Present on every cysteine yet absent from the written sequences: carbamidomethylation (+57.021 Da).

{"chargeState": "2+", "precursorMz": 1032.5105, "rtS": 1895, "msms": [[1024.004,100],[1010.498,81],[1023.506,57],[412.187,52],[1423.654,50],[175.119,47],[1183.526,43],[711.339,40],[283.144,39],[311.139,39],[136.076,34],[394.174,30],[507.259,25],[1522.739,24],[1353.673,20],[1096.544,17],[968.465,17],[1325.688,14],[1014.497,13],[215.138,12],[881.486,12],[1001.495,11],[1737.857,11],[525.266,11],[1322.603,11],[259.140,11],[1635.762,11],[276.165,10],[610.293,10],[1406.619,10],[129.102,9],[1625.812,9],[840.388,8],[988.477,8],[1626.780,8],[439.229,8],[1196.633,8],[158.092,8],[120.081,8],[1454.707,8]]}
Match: YFTLVTRSQQETGNYTR [0.99]
Precursor error: -0.4 ppm
Intensity explained: 78%
Observed mass: 2063.006 Da
Marked peaks:
- 175.119: y1
- 276.165: y2
- 439.229: y3
- 610.293: y5
- 711.339: y6
- 840.388: y7
- 1183.526: y10
- 311.139: b2
- 412.187: b3
- 525.266: b4
- 881.486: b7
- 1353.673: b11
- 1454.707: b12
- 1625.812: b14
- 158.092: y1-17
- 259.140: y2-17
- 1322.603: y11-17
- 1423.654: y12-17
- 1522.739: y13-17
- 394.174: b3-18
- 507.259: b4-18
- 283.144: a2
- 1325.688: a11
- 1023.506: parent-18^2
- 1024.004: parent-17^2
- 215.138: internal-TL
- 120.081: immonium F
- 136.076: immonium Y

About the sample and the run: Experimental condition: run type: standard. MS2 fragmentation method: HCD. Source: synthetic peptides.